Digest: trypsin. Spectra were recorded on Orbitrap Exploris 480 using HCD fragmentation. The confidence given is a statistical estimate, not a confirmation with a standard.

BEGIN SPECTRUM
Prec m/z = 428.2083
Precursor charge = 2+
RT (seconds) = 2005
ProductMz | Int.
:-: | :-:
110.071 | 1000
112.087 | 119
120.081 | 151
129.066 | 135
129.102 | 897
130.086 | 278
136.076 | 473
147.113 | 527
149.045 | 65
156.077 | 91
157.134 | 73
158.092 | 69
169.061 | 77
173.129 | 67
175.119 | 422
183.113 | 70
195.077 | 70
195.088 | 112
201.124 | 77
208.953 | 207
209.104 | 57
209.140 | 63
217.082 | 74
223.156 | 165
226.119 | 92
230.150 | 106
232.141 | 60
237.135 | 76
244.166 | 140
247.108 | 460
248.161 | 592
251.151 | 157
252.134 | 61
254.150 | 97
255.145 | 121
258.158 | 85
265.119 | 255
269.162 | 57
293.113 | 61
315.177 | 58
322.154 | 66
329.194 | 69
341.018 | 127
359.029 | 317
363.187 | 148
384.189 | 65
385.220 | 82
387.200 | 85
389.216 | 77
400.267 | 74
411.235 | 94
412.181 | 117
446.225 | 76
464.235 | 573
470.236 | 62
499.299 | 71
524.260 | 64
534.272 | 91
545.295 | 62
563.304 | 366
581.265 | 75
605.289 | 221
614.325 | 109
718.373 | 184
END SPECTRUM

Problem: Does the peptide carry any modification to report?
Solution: No, nothing to report.

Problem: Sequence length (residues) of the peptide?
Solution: 7 amino acid residues.

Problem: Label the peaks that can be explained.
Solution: y1 147.113, y2 248.161, y3 363.187, y4 464.235, y5 563.304, b2 293.113, y1-H2O 129.102, y1-NH3 130.086, y2-H2O 230.150, y4-H2O 446.225, y5-H2O 545.295, a2 265.119, Y immonium 136.076

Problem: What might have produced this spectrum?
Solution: EYVTDTK
How sure: 99%